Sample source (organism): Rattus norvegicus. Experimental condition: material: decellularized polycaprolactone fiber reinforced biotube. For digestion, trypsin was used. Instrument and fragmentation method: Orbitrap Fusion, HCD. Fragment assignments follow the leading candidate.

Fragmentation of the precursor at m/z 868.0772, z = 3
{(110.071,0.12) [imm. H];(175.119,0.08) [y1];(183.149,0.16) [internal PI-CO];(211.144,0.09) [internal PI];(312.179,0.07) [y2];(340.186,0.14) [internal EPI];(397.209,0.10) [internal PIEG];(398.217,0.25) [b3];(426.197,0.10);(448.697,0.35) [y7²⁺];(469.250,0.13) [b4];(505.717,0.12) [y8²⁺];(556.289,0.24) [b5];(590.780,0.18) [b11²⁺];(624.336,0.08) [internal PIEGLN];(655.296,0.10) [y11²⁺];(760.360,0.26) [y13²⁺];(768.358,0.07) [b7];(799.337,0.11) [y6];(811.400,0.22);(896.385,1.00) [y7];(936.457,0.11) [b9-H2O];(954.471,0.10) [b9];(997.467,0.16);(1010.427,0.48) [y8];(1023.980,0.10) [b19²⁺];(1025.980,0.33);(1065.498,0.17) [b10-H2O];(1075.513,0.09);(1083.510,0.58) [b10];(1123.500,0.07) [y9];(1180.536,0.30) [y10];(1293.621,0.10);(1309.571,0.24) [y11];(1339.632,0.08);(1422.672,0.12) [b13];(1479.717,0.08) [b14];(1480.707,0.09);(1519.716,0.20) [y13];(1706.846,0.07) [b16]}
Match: FLHASPDVSEPIEGLNPNEDEHR
Probability: 99%
Formula: C112H168N32O40
Error: +0.1 ppm
Explained intensity: 84%
Observed mass: 2601.210 Da
Specificity: one end was not made by the enzyme
Order taken from the database: F1-H3, P6-D7, V8-S9, N18-E19, D20-E21